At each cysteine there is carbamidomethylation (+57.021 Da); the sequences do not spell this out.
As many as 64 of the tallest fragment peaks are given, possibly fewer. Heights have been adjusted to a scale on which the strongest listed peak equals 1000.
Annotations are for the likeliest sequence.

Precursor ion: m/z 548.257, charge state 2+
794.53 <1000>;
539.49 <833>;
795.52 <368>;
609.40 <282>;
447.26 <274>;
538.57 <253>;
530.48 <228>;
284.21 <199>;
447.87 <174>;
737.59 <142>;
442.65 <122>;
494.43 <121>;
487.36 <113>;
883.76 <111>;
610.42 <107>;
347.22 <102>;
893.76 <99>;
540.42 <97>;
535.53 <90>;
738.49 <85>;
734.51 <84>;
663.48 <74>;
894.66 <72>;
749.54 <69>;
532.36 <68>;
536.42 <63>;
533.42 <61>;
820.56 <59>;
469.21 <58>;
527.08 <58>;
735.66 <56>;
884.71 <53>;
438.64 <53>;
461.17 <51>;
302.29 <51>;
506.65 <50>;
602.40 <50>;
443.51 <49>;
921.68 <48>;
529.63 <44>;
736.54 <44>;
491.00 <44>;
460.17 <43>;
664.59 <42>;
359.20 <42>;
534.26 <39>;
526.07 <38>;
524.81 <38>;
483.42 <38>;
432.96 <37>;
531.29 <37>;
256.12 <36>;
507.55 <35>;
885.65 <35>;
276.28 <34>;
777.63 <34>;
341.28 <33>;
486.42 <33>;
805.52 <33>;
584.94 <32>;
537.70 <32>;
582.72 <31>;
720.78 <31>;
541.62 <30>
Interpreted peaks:
276.28 y2
347.22 y3
494.43 y4
609.40 y5
737.59 y6
794.53 y7
893.76 y8
447.26 y8++
302.29 b3
359.20 b4
487.36 b5
602.40 b6
749.54 b7
820.56 b8
921.68 b9
284.21 b3-H2O
341.28 b4-H2O
539.49 p-H2O++
610.42 y5 13C
738.49 y6 13C
795.52 y7 13C
894.66 y8 13C
Candidates:
#1 DSVGQDFATR	0.99
Mods: none | Explained intensity: 61% | Bond coverage: 8 of 9 | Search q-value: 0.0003 | Order not shown by the fragments: D1-S2

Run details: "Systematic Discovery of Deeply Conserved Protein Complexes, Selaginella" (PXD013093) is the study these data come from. Source organism: Selaginella moellendorffii. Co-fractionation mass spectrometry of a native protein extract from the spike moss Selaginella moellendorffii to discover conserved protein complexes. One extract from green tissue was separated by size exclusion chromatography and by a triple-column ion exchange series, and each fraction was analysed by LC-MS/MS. The sample: run type: fraction series; material: green tissue; extract: native protein extract, size exclusion chromatography; fraction: SEC fraction 30. The proteins were cleaved with trypsin. Instrument | Orbitrap Fusion Lumos. Expect fragment mass errors of up to 0.5 m/z.